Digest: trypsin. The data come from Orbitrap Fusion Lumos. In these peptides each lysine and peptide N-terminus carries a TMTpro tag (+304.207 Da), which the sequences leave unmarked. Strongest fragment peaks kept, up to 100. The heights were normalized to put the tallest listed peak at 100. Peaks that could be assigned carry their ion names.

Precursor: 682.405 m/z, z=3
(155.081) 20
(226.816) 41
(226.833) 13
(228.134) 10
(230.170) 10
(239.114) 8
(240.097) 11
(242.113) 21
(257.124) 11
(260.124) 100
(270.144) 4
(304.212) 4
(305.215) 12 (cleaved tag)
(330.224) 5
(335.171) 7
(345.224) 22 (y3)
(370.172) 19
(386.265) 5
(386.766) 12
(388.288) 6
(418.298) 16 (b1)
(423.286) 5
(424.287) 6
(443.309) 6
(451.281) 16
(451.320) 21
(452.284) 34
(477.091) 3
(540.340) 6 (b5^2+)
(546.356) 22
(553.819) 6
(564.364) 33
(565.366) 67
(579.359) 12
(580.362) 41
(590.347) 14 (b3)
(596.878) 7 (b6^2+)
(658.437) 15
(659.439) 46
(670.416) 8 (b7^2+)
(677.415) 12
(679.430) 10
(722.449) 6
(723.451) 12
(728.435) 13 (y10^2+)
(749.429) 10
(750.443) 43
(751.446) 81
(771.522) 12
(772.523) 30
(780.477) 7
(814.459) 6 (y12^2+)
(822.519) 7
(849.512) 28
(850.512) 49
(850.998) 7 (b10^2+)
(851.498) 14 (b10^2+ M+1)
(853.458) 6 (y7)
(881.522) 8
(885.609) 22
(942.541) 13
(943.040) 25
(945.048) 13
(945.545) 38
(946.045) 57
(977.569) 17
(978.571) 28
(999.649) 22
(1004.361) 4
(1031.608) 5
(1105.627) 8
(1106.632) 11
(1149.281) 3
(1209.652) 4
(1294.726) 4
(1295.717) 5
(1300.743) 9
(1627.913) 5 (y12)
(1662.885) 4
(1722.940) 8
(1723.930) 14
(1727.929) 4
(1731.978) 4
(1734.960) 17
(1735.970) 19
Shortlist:
- IGDGKIFVFDVAR | strong
Elemental formula: C83[13C]14H155N19[15N]4O24
Theoretical neutral mass: 2044.1966 Da
Explained intensity: 9%
Cleavages seen: 6 of 12
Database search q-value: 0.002
Further peaks fit a co-eluting peptide: FIWVQQPGS, 2+, precursor 683.38. Ions: y3 260.124, b2 565.366, b3 751.446, b4 850.512, b5 978.571, b6 1106.632